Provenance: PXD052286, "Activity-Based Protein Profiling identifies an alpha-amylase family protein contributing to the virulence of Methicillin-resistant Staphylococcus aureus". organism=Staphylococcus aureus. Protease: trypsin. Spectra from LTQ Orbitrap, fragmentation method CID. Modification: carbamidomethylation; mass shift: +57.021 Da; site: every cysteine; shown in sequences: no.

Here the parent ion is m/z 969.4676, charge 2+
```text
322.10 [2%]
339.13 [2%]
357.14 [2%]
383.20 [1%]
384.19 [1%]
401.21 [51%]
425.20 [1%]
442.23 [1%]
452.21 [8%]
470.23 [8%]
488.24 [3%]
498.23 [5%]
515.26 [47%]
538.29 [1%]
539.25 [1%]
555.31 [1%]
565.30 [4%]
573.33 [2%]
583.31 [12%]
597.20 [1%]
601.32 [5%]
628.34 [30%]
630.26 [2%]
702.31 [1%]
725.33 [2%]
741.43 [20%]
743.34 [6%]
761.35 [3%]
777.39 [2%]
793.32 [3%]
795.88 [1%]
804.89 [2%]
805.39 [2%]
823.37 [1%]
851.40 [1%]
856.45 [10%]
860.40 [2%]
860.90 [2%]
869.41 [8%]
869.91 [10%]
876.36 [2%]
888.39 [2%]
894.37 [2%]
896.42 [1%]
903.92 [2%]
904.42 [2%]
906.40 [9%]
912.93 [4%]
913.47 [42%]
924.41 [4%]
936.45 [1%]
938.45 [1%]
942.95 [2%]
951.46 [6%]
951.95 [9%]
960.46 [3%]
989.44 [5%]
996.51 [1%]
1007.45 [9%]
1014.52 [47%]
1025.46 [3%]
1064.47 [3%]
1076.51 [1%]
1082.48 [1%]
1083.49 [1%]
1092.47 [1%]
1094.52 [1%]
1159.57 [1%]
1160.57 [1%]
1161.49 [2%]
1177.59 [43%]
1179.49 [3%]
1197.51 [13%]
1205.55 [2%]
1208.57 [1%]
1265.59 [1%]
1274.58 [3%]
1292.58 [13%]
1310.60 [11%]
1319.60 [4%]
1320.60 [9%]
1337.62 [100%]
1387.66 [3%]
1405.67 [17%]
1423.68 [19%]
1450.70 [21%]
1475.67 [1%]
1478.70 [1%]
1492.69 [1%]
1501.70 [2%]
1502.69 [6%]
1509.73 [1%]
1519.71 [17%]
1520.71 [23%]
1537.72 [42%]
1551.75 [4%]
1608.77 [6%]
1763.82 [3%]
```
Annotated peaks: y3 (401.21); y4 (515.26); y5 (628.34); y6 (741.43); y7 (856.45); y8 (913.47); y9 (1014.52); y10 (1177.59); y11 (1337.62); y12 (1450.70); y13 (1551.75); y14 (1608.77); y14++ (804.89); y15++ (869.41); y16++ (912.93); b5 (488.24); b6 (601.32); b7 (761.35); b8 (924.41); b9 (1025.46); b10 (1082.48); b11 (1197.51); b12 (1310.60); b13 (1423.68); b14 (1537.72); b16 (1763.82); y3-H2O (383.20); y3-NH3 (384.19); y4-NH3 (498.23); y9-H2O (996.51); y10-H2O (1159.57); y11-H2O (1319.60); y11-NH3 (1320.60); y14-H2O++ (795.88); y15-H2O++ (860.40); y15-NH3++ (860.90); y16-H2O++ (903.92); y16-NH3++ (904.42); b5-H2O (470.23); b6-H2O (583.31); b7-H2O (743.34); b8-H2O (906.40); b9-H2O (1007.45); b10-H2O (1064.47); b11-H2O (1179.49); b12-H2O (1292.58); b13-H2O (1405.67); b14-H2O (1519.71); a6 (573.33); a8 (896.42); a14 (1509.73); prec-H2O++ (960.46); y14++ iso1 (805.39); y15++ iso1 (869.91); b10 iso1 (1083.49); y10-H2O iso1 (1160.57); b14-H2O iso1 (1520.71)
Proposed peptide: ISEGTICYTGDILNPER
Estimated confidence: 0.99
Molecular formula: C82H132N22O30S; Error: +0.3 ppm; Matched intensity: 89%; Bond coverage: 15 of 16; Protein match: Pyruvate carboxylase (pycA, A0A0H3JRU9); Taxon: Staphylococcus aureus; Order not shown by the fragments: P15-E16